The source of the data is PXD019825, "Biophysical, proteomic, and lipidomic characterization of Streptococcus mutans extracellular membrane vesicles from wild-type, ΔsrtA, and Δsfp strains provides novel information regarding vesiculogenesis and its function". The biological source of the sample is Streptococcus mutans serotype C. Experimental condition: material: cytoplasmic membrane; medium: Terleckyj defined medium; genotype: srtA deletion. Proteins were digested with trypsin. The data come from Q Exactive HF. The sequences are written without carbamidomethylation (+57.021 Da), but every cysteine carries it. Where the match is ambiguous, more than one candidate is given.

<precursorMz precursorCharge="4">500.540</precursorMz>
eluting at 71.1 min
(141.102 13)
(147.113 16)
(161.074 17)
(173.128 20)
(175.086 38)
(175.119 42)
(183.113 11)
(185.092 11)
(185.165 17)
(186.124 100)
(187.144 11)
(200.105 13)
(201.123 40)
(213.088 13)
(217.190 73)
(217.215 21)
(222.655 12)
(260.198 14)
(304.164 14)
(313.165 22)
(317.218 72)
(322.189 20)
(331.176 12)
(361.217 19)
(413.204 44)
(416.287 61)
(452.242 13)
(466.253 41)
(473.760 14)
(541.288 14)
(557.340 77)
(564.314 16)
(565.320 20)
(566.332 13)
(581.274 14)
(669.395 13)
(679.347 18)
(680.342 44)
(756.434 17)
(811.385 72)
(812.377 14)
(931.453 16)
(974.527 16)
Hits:
* KAEVQLAYAIGVAQPVSVR: 0.90
Modifications: none
Theoretical neutral mass: 1998.1262 Da
Explained intensity: 18%
Bond coverage: 6 of 18
From protein: S-adenosylmethionine synthase (metK, Q8DT23)
Organism: Streptococcus mutans
Neutral mass: 1998.131 Da
Order not fixed by the main ion series: K1-L6, A7-A9, I10-V12, A13-Q14, P15-V16, S17-V18
Matched peaks:
y1 175.12
b2-NH3 183.11
y3 361.22
y5 557.34
b11-NH3++ 564.31
b6 669.40
y7 756.43
b9 974.53